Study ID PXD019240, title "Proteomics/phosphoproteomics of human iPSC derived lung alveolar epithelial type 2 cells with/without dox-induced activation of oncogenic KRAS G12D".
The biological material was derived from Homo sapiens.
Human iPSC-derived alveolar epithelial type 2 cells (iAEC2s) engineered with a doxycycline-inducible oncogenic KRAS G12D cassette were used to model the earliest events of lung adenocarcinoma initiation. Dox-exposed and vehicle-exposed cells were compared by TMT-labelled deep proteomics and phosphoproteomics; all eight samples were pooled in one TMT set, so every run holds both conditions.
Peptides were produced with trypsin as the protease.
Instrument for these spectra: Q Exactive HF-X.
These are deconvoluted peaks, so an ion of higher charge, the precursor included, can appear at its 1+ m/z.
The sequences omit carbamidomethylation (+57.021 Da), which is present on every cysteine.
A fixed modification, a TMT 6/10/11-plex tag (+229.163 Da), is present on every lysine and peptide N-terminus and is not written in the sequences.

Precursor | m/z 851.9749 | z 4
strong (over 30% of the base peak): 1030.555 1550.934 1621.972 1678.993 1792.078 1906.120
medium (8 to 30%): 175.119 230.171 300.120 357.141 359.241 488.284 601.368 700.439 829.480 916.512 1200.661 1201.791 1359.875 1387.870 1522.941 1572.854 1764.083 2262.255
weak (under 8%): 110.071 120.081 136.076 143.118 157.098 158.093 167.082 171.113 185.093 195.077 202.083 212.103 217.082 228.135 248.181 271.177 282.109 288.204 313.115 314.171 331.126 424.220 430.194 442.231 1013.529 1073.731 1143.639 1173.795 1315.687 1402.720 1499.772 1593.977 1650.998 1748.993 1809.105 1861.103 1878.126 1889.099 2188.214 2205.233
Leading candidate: KKEQWYAGINPSDGINSEVLEAIR
Match probability: 99%
Precursor mass error: -0.1 ppm; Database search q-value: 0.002
Marked peaks:
1678.993 b8
1906.120 b10
1792.078 b9
1621.972 b7
1550.934 b6
1030.555 y9
1387.870 b5
1764.083 a9
175.119 y1
700.439 y6
916.512 y8
601.368 y5
359.241 y3
1522.941 a6
1359.875 a5
230.171 tag ion
357.141 int PSDG
2262.255 b14
488.284 y4
1201.791 b4
300.120 int PSD
829.480 y7
1200.661 y11
2205.233 b13
1013.529 y9-17
1073.731 b3
282.109 int PSD-18
143.118 int GI-28
1878.126 a10
136.076 Imm-Y
202.083 int NS
1315.687 y12
157.098 int PS-28
1499.772 y14
331.126 int NSE
185.093 int PS
288.204 y2
1650.998 a8
1593.977 a7
2188.214 b13-17
212.103 int NP
314.171 int LEA
1889.099 b10-17
228.135 int IN
271.177 y2-17
171.113 int GI
1402.720 y13
217.082 int SE
158.093 y1-17
1143.639 y10
313.115 int NSE-18
167.082 int PS-18
1173.795 a4
430.194 int NSEV